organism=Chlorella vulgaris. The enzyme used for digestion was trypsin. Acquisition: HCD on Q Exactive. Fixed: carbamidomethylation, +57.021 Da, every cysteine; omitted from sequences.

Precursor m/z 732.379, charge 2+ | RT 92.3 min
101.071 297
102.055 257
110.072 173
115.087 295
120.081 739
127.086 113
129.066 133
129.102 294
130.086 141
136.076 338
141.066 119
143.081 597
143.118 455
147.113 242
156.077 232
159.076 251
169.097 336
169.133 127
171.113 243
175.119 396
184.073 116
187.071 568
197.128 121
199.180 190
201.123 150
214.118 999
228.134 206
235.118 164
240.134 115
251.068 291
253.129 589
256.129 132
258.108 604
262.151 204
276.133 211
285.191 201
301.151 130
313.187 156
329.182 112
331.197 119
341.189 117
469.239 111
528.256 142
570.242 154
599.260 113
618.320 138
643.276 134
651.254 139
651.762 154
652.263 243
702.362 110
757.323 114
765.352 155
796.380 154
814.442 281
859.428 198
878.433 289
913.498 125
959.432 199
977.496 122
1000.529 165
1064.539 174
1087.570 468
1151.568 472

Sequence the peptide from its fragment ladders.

For precursor m/z 732.379 and charge 2+: neutral mass 1462.743 Da.

y series, reading in from the C-terminus, initial value water plus a proton (19.018):
y1 175.119: +156.101 = R
y2 262.151: +87.032 = S
y 618.320: +356.169 = an unresolved gap
y 765.352: +147.032 = M(+15.99)
y 878.433: +113.081 = L/I
y 1064.539: +186.106 = a gap that may be S + V (this step gives no order)
y 1151.568: +87.029 = S
MH+ exceeds the last y ion by 312.18, corresponding to perhaps R + R

Here is the b series, read from the N-terminus and starting from a proton (1.007):
b2 143.081: +142.074 = perhaps A + A
b3 214.118: +71.037 = A
b4 313.187: +99.069 = V

Sequence with mass gaps: {142.074}AVS{186.106}LM(ox){356.169}SR. I and L are not distinguished.

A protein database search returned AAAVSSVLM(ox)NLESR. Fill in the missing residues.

142.074 Da is AA, whose residues add up to 142.074.
186.106 Da is SV, whose residues add up to 186.100.
356.169 Da is NLE, whose residues add up to 356.170.
Its calculated mass is 1462.745 Da, and the precursor gives 1462.743.

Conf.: confident, 99%
Matched peaks: 214.118 -> b3, 143.081 -> b2, 1151.568 -> y10, 1087.570 -> y10-CH4SO, 175.119 -> y1, 115.087 -> a2, 878.433 -> y7, 814.442 -> y7-CH4SO, 102.055 -> imm E, 262.151 -> y2, 285.191 -> a4, 1064.539 -> y9, 313.187 -> b4, 765.352 -> y6, 618.320 -> y5, 329.182 -> internal AAVS, 469.239 -> b6-H2O